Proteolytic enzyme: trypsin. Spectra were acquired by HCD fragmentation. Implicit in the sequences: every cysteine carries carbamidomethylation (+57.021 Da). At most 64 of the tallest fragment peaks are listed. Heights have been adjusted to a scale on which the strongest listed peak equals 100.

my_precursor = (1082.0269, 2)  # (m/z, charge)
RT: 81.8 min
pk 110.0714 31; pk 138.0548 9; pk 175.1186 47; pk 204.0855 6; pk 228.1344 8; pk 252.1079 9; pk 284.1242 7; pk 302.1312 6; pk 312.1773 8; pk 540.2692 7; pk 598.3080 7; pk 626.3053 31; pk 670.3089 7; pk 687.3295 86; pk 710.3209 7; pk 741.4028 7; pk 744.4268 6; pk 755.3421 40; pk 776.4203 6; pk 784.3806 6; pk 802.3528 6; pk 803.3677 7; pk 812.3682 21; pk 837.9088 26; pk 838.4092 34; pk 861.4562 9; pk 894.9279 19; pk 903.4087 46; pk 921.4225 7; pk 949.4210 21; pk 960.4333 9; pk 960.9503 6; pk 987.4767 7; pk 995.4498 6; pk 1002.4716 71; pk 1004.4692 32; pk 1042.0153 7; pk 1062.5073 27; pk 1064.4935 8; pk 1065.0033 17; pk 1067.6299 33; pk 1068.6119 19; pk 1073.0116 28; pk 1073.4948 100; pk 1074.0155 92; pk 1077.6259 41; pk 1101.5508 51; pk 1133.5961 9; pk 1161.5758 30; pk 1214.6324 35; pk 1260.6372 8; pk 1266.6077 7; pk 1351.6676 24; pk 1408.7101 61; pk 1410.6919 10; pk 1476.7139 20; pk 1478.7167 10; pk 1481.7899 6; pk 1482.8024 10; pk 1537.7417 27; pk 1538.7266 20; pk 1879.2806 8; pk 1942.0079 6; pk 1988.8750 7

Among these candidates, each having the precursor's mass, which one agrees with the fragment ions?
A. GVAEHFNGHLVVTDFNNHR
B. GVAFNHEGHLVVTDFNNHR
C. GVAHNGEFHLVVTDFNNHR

Answer: B, GVAFNHEGHLVVTDFNNHR.

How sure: 0.99
Ion assignments: 175.12 (y1) | 312.18 (y2) | 540.27 (y4) | 687.33 (y5) | 802.35 (y6) | 903.41 (y7) | 1002.47 (y8) | 1101.55 (y9) | 1214.63 (y10) | 1351.67 (y11) | 1408.71 (y12) | 1537.74 (y13) | 837.91 (y14(2+)) | 894.93 (y15(2+)) | 228.13 (b3) | 626.31 (b6) | 755.34 (b7) | 812.37 (b8) | 949.42 (b9) | 1062.51 (b10) | 1161.58 (b11) | 1260.64 (b12) | 1476.71 (b14) | 670.31 (y5-17) | 995.45 (y17-17(2+)) | 598.31 (a6) | 1073.01 (prec-18(2+)) | 1073.49 (prec-17(2+)) | 252.11 (int(NH)) | 110.07 (Imm-H) | 838.41 (y14(2+) 13C)